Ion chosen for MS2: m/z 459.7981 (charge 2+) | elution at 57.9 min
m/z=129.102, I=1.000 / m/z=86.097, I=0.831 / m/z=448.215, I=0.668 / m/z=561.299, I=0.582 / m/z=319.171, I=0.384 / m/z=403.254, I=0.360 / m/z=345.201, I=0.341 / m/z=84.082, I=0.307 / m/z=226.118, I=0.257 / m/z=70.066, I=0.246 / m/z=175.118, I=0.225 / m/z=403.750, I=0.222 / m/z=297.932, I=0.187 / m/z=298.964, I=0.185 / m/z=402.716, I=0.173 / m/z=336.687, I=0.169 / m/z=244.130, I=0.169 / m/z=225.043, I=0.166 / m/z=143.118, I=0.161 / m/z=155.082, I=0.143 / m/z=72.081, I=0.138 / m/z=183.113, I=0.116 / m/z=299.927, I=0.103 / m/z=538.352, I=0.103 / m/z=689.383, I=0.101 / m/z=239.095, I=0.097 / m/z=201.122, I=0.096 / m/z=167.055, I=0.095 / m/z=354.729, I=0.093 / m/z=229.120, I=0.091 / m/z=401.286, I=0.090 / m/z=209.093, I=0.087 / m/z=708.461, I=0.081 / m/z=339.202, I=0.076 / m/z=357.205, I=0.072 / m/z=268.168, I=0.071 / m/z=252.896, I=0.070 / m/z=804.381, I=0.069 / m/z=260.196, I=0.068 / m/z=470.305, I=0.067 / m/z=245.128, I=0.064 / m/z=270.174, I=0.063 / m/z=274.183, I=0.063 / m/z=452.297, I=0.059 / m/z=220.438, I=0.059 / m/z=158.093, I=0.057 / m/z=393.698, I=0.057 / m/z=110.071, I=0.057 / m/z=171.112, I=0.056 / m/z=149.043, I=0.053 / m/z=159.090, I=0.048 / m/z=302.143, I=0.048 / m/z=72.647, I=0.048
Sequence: IPGIHILR
Probability correct: 98%
Explained intensity: 24%
Cleavages seen: 6 of 7
Source protein: Cell division protein DivIB (divIB, Q97RU7)
Residues the ladder does not order: none
Labelled peaks: [(175.12, "y1"), (401.29, "y3"), (538.35, "y4"), (708.46, "y6"), (354.73, "y6^2"), (403.25, "y7^2"), (268.17, "b3"), (158.09, "y1-17"), (70.07, "Imm-P"), (86.10, "Imm-L/I"), (110.07, "Imm-H")]

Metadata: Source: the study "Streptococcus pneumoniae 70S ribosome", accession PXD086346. The sample under study is from Streptococcus pneumoniae TIGR4. Recorded for this sample: strain: TIGR4; material: purified 70S ribosome; genotype: wild type; extract: in-gel trypsin digest, three gel slices. Enzyme: trypsin. Data acquired on Q Exactive HF.